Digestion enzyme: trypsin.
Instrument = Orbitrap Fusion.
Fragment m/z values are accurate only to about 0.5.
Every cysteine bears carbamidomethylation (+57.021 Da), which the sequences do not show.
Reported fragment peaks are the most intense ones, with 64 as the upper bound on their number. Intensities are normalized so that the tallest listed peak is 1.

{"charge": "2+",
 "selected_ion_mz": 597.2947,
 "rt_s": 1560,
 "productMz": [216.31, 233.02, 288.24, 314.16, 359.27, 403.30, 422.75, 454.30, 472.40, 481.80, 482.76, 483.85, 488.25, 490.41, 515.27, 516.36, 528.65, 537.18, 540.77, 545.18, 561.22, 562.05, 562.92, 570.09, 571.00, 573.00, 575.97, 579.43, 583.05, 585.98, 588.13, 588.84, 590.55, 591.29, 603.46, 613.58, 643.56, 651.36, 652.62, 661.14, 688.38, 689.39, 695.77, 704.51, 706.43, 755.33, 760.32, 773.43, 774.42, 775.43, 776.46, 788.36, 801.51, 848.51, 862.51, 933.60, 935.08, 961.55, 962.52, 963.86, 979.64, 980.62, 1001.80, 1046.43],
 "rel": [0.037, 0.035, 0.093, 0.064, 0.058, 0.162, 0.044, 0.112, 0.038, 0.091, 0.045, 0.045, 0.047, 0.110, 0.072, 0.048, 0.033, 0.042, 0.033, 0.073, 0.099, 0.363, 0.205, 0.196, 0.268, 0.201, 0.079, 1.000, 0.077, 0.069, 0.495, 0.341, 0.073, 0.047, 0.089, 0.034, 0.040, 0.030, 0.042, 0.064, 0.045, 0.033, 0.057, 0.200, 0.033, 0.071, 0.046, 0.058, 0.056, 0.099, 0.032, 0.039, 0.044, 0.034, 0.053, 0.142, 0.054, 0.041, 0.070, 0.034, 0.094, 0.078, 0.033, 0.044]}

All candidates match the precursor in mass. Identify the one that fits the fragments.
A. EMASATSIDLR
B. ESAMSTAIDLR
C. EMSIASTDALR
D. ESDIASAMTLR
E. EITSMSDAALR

The answer is A, EMASATSIDLR.

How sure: 99%
Assignments: prec-H2O 2+ at 588.13; y6 at 704.51; y3 at 403.30; y9 at 933.60; b5 at 490.41; y7 at 775.43; y2 at 288.24; y5 at 603.46; b3-H2O at 314.16; b8-H2O at 773.43; y8 at 862.51; y4 at 516.36; b6 at 591.29; y7 isotope at 776.46